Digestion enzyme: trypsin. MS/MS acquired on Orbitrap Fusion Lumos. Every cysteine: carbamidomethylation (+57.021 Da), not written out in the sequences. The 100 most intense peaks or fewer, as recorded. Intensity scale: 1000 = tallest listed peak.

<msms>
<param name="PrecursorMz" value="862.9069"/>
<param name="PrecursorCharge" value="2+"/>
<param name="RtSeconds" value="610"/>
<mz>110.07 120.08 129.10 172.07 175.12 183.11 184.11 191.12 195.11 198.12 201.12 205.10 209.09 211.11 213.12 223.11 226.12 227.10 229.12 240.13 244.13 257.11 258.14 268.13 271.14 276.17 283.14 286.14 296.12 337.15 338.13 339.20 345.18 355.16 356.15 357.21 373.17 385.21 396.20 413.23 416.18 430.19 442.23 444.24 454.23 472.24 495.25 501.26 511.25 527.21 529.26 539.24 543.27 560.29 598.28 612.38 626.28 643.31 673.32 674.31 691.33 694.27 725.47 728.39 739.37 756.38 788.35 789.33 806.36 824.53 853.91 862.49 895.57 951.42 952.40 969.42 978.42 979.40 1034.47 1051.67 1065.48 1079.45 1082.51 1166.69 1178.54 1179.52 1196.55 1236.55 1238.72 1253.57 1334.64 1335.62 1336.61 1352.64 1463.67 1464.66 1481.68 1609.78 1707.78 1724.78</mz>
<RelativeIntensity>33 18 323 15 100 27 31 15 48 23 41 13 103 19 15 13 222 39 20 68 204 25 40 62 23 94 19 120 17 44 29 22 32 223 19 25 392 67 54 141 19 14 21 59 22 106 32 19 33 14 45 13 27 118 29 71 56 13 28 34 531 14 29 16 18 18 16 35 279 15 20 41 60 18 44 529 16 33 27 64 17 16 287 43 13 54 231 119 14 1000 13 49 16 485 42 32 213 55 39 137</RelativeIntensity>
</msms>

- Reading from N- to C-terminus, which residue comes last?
  Residue: arginine (R).

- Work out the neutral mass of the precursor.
  The expression (m/z − 1.00728) × 2 evaluates to 1723.799 Da.

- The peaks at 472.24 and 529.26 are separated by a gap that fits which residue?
  Between the peaks lies a gap of 57.02, matching glycine (G), for which the residue mass is 57.02.

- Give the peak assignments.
  y1 (175.12); y2 (276.17); y3 (413.23); y4 (560.29); y5 (691.33); y6 (806.36); y7 (969.42); y8 (1082.51); y9 (1196.55); y10 (1253.57); y11 (1352.64); y12 (1481.68); y13 (1609.78); b2 (244.13); b3 (373.17); b4 (472.24); b5 (529.26); b6 (643.31); b9 (1034.47); y3-NH3 (396.20); y4-NH3 (543.27); y5-H2O (673.32); y5-NH3 (674.31); y6-H2O (788.35); y6-NH3 (789.33); y7-H2O (951.42); y7-NH3 (952.40); y8-NH3 (1065.48); y9-H2O (1178.54); y9-NH3 (1179.52); y10-NH3 (1236.55); y11-H2O (1334.64); y11-NH3 (1335.62); y12-H2O (1463.67); b2-H2O (226.12); b2-NH3 (227.10); b3-H2O (355.16); b3-NH3 (356.15); b4-H2O (454.23); b5-H2O (511.25); b6-NH3 (626.28); b7-NH3 (739.37); a3 (345.18); a4 (444.24); a5 (501.26); GN internal (172.07); EV-CO internal (201.12); EV-H2O internal (211.11); EV internal (229.12); EVG-H2O internal (268.13); VGN internal (271.14); EVG internal (286.14); KEV-H2O internal (339.20); KEV internal (357.21); MFH internal (416.18); immonium H (110.07); immonium F (120.08)

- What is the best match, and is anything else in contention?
  DKEVGNLYDMFHTR (very high, 99%)

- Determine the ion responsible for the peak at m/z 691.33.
  You are looking at y5 at m/z 691.33, which corresponds to the last 5 residues (MFHTR), charge 1+.

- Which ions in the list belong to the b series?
  b2, b3, b4, b5, b6 and b9.

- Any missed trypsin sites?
  Missed cleavages: 1; C-terminal to K2.

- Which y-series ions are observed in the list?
  y1, y2, y3, y4, y5, y6, y7, y8, y9, y10, y11, y12 and y13.